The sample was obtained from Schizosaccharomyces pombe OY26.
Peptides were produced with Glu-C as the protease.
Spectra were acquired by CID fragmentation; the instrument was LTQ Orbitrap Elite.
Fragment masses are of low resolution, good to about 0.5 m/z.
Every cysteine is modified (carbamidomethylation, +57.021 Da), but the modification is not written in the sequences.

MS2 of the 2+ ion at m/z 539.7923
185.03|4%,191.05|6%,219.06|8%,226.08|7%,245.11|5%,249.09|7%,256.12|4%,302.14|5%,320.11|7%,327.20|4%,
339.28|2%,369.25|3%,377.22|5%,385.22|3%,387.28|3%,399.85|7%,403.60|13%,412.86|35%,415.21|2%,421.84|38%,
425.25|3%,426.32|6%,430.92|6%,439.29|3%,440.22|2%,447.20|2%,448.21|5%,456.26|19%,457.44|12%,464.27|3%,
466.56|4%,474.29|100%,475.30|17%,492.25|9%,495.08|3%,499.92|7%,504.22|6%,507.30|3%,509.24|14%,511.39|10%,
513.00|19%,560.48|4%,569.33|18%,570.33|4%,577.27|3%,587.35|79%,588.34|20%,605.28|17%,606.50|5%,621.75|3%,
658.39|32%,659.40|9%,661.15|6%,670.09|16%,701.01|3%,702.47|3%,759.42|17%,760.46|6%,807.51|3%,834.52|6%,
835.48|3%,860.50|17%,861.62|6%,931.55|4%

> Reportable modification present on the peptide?
Negative.

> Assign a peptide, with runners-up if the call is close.
FATTALPKTE
ID confidence: high

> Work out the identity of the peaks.
191.05  a2
219.06  b2
249.09  y2
302.14  b3-H2O
320.11  b3
377.22  y3
421.84  y8-H2O++
456.26  y4-H2O
464.27  a5
474.29  y4
475.30  y4 isotope
492.25  b5
569.33  y5-H2O
587.35  y5
588.34  y5 isotope
605.28  b6
658.39  y6
659.40  y6 isotope
702.47  b7
759.42  y7
760.46  y7 isotope
860.50  y8
861.62  y8 isotope